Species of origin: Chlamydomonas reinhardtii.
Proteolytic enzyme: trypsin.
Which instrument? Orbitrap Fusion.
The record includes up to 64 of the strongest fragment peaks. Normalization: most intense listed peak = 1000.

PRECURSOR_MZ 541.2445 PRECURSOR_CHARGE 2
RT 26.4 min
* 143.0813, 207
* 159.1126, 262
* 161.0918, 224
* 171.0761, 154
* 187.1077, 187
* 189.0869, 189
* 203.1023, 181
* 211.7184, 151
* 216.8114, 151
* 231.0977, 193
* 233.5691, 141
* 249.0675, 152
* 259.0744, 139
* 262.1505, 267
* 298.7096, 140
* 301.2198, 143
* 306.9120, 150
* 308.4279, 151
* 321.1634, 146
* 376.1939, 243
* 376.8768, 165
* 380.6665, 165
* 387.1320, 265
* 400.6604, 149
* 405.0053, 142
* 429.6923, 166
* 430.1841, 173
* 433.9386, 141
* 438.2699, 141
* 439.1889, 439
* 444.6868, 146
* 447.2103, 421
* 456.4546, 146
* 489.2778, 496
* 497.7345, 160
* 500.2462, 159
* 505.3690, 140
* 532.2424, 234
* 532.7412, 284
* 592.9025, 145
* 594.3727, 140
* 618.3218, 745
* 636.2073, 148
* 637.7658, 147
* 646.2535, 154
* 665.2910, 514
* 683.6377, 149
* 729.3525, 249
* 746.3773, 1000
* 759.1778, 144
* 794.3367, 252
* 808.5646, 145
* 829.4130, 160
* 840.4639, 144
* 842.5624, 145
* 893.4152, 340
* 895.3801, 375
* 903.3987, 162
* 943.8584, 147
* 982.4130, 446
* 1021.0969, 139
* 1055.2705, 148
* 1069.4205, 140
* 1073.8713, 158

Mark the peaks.
665.2910	y5
794.3367	y6 +E
895.3801	y7 +T
982.4130	y8 +S
187.1077	b2 +VS
439.1889	y7-H2O^2
159.1126	a2
532.2424	prec-H2O^2
532.7412	prec-H2O^2 M+1

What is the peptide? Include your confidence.
VSTETEEMR - 0.99

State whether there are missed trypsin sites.
Zero.

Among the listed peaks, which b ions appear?
b2.